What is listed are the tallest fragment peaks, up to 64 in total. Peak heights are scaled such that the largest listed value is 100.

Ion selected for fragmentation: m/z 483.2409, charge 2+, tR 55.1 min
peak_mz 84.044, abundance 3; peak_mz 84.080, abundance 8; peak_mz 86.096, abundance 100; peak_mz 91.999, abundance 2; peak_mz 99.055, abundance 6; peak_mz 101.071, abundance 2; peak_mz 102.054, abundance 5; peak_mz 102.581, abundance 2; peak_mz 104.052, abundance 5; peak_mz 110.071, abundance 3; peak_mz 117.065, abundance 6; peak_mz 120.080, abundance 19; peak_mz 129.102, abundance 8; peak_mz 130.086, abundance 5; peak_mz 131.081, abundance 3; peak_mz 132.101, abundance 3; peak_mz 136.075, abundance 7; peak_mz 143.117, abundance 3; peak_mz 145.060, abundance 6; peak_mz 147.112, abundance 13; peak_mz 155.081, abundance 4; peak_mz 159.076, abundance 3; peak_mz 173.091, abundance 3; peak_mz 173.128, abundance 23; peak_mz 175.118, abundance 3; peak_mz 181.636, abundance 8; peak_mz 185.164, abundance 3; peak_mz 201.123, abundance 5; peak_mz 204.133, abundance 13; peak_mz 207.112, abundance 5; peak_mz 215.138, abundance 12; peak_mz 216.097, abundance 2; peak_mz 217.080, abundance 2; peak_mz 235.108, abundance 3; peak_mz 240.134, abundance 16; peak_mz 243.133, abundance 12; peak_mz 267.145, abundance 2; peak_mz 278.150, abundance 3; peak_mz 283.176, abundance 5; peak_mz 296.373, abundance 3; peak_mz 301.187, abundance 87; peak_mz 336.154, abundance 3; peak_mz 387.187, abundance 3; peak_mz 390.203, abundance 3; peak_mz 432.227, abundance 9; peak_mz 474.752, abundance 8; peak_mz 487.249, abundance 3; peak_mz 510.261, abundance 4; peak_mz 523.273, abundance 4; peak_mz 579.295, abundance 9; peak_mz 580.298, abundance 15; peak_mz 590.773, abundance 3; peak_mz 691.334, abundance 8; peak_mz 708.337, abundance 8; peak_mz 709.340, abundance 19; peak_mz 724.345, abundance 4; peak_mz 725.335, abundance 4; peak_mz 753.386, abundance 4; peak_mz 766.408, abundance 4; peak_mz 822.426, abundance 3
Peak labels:
ion	m/z
immonium E-H2O	84.04
immonium K-NH3	84.08
immonium L/I	86.10
immonium E	102.05
immonium M	104.05
a2	117.07
immonium F	120.08
y1-H2O	129.10
y1-NH3	130.09
b2	145.06
y1	147.11
int(PG)	155.08
int(SL-CO)	173.13
int(SL)	201.12
y2	204.13
int(LE-CO)	215.14
b3-H2O	240.13
int(LE)	243.13
y3-H2O	283.18
y3	301.19
b4	387.19
int(LEF)	390.20
y4	432.23
y5	579.30
y6	708.34
What it could be:
1. GSLEFMPGK (0.99)
Error: -1.6 ppm
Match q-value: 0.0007

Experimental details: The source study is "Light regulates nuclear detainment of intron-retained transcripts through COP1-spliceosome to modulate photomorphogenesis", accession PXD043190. The biological material was derived from Arabidopsis thaliana. Conditions of this sample: genotype: DCS2 overexpression (YFP tag); treatment: immunoprecipitation bait DCS2 (YFP tag). Protein digestion was performed with trypsin. The instrument was Orbitrap Fusion, and the fragmentation method was HCD.